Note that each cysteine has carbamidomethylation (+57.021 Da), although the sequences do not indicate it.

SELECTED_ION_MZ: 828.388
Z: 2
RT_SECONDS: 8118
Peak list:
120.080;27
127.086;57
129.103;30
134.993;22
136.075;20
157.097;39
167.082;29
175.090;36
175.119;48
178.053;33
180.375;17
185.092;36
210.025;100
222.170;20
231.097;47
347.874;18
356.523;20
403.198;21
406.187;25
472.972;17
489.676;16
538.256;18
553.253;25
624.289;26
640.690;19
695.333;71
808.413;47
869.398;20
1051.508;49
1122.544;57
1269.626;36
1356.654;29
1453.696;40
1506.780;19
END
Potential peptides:
1. AMPSFANEIAAFACR: 99%
Calculated mass: 1654.7596 Da | Bond coverage: 11 of 14 | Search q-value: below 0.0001 | Protein's organism: Leishmania tarentolae | Observed mass: 1654.761 Da | Residues the ladder does not order: A1-M2, N7-E8, A13-C14
Fragment annotation: 120.080 (immonium F), 157.097 (PS-CO internal), 167.082 (PS-H2O internal), 175.090 (a2), 175.119 (y1), 185.092 (PS internal), 403.198 (PSFA internal), 406.187 (y3), 553.253 (y4), 624.289 (y5), 695.333 (y6), 808.413 (y7), 1051.508 (y9), 1122.544 (y10), 1269.626 (y11), 1356.654 (y12), 1453.696 (y13)

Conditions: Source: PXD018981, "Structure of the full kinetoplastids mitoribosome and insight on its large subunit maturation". Species listed for the study: Leishmania tarentolae and Trypanosoma cruzi cruzi. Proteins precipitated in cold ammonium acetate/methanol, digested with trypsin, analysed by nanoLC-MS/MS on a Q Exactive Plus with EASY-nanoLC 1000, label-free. Digestion enzyme: trypsin.